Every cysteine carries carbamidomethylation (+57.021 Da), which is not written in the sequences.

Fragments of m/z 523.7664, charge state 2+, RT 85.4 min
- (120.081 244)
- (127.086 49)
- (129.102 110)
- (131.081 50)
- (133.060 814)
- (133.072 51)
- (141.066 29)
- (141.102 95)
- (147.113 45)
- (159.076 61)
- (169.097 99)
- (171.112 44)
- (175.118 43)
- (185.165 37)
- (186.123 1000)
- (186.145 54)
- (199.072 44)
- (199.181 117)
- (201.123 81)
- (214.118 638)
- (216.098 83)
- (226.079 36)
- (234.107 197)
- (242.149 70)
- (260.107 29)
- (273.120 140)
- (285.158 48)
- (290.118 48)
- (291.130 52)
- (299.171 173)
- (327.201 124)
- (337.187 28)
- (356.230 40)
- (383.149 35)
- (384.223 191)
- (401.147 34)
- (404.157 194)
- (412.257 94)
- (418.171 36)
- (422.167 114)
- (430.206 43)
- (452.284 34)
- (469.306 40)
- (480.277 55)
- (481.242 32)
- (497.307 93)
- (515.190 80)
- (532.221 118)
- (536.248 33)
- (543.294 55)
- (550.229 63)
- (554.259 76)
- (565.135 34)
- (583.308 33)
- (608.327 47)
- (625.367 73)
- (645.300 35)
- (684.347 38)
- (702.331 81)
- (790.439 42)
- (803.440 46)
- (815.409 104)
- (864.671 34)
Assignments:
133.060 y1 +N
234.107 y2 +T
291.130 y3 +G
422.167 y4 +M
550.229 y5 +Q
214.118 b2 +NV
327.201 b3 +I
384.223 b4 +G
497.307 b5 +L
625.367 b6 +Q
216.098 y2-H2O
273.120 y3-H2O
404.157 y4-H2O
532.221 y5-H2O
645.300 y6-H2O
702.331 y7-H2O
815.409 y8-H2O
480.277 b5-NH3
186.123 a2
356.230 a4
131.081 internal-GT-CO
141.066 internal-GT-H2O
159.076 internal-GT
171.112 internal-IG
242.149 internal-LQ
260.107 internal-QM
290.118 internal-MGT
299.171 internal-GLQ
412.257 internal-IGLQ
418.171 internal-QMGT
Candidate sequences: {"NVIGLQMGTN": "firm, 99%"}
Theoretical neutral mass: 1045.5226 Da
Error: -4.2 ppm
Explained intensity: 72%
Backbone bonds with an ion: 8 of 9
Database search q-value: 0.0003
Measured neutral mass: 1045.518 Da
Termini: one end was not made by the enzyme
Residues whose order the peaks leave open: N1-V2

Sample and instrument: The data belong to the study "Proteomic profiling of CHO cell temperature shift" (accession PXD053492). Sample species: Cricetulus griseus. Conditions of this sample: strain: CHO-K1 (monoclonal antibody producing); material: cells; medium: SFM-II; treatment: temperature shift to 31 °C. For digestion, trypsin was used. Instrument: Orbitrap Eclipse, HCD.